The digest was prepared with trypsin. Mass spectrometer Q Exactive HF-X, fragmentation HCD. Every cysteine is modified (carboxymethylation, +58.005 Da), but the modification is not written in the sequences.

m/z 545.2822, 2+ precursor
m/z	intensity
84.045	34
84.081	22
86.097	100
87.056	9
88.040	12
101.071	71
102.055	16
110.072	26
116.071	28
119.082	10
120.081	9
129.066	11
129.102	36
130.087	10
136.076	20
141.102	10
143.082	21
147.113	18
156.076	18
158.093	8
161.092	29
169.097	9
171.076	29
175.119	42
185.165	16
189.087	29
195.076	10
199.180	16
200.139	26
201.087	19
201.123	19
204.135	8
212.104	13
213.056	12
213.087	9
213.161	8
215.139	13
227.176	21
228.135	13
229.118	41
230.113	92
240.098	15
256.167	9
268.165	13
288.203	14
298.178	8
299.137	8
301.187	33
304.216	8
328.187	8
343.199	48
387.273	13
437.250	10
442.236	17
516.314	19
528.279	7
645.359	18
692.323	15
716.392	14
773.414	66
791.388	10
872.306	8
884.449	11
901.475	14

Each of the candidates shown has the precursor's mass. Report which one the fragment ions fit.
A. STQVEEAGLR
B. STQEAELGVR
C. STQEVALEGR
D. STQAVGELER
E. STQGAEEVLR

The peptide is STQGAEEVLR (E). Count of matched b and y ions: 5 for A, 4 for B, 4 for C, 4 for D and 9 for E.

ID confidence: 99%
Annotated peaks:
  86.10 imm. L/I
  101.07 imm. Q
  773.41 y7+
  175.12 y1+
  84.05 imm. E-H2O
  161.09 a2+
  171.08 b2-H2O+
  189.09 b2+
  516.31 y4+
  645.36 y5+
  442.24 y8-H2O++
  102.06 imm. E
  716.39 y6+
  288.20 y2+
  901.48 y8+
  387.27 y3+
  884.45 y8-NH3+
  158.09 y1-NH3+
  299.14 b3-H2O+